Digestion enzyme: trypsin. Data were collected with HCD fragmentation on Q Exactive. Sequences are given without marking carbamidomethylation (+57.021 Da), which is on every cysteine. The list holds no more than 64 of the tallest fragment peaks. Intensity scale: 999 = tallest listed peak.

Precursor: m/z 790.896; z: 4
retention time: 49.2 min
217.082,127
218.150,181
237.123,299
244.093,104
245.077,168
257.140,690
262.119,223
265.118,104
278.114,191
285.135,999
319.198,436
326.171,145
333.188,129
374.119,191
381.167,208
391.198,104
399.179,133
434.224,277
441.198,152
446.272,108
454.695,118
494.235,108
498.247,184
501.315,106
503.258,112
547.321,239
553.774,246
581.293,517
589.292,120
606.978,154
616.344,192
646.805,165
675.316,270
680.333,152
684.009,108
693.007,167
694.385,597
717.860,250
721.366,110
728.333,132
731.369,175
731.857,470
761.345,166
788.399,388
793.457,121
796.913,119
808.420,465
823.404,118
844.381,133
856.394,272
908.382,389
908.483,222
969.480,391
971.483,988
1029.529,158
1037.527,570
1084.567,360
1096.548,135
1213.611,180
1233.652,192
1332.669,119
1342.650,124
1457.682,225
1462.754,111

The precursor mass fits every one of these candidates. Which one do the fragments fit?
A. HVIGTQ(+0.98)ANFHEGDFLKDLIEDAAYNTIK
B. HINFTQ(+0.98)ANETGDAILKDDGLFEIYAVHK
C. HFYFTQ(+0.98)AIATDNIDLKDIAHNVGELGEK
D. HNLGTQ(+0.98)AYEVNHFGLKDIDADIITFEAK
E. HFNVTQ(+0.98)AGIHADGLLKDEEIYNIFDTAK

HFNVTQ(+0.98)AGIHADGLLKDEEIYNIFDTAK, labeled E. Ion types: b and y; matched: 5 for A, 0 for B, 1 for C, 2 for D and 26 for E.

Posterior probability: 0.95
What each peak is: 217.082 is int DT; 218.150 is y2; 244.093 is int ADG; 245.077 is int DE; 257.140 is a2; 262.119 is int FN; 278.114 is int YN; 285.135 is b2; 319.198 is y3; 374.119 is int DEE; 381.167 is b3-H2O; 391.198 is int IYN; 399.179 is b3; 434.224 is y4; 498.247 is b4; 553.774 is b10²⁺; 581.293 is y5; 589.292 is b11²⁺; 606.978 is b17³⁺; 646.805 is b12²⁺; 675.316 is b13²⁺; 693.007 is b19³⁺; 728.333 is b6; 731.369 is y19³⁺; 731.857 is b14²⁺; 788.399 is b15²⁺; 808.420 is y7; 856.394 is b8; 969.480 is b9; 971.483 is y8; 1084.567 is y9; 1096.548 is y19²⁺; 1213.611 is y10; 1342.650 is y11; 1457.682 is y12